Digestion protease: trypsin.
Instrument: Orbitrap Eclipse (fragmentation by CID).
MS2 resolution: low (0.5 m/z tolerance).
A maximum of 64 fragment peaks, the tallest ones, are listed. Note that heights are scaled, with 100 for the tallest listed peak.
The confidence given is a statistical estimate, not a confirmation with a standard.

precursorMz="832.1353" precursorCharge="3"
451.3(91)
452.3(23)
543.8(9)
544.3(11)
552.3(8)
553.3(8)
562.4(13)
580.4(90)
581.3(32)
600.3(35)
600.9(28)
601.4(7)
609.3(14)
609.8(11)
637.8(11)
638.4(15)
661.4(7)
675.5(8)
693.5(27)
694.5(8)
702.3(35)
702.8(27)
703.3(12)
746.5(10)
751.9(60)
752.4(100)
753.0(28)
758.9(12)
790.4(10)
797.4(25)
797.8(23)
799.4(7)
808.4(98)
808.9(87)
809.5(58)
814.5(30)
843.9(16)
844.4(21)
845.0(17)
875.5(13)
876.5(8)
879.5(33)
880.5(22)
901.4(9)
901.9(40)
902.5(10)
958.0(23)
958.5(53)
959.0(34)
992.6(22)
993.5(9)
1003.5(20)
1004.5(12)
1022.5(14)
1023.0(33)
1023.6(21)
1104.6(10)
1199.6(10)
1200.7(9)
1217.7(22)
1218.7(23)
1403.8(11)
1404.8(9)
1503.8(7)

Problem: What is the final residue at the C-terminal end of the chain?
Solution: Lysine, written K.

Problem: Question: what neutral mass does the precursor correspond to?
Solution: Result 2493.384 Da; calc: (m/z − 1.00728) × 3.

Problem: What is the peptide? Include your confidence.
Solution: [TMTpro]-AEVAAEGATLGEVIADLEK[TMTpro]
Estimated confidence: 99%

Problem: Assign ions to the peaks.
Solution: 752.4: b13(2+); 451.3: y1; 580.4: y2; 808.9: b14(2+); 958.5: b17(2+); 901.9: b16(2+); 600.3: b10-18(2+); 702.3: b12(2+); 1023.0: b18(2+); 879.5: y5; 581.3: y2 13C; 693.5: y3; 452.3: y1 13C; 1217.7: b10; 992.6: y6; 880.5: y5 13C; 844.4: b15(2+); 1003.5: b8; 609.3: b10(2+); 562.4: y2-18; 875.5: b6; 1004.5: b8 13C; 637.8: b11(2+); 1403.8: b12; 790.4: y4-18; 1199.6: b10-18; 746.5: b5 or y11(2+); 1104.6: b9; 543.8: b9-18(2+); 1404.8: b12 13C; 1200.7: b10-18 13C; 993.5: y6 13C; 675.5: b4; 553.3: b9(2+); 876.5: b6 13C; 694.5: y3 13C; 799.4: b14-18(2+)

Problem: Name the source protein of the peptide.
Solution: MoaD and/or ThiS family protein (KY5_3671c, A0A291QAG8), residues 19 to 37.

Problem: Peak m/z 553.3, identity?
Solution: At m/z 553.3: b9(2+), corresponding to the first 9 residues (AEVAAEGAT), charge 2+.

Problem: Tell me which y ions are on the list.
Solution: y1, y2, y3, y5 and y6.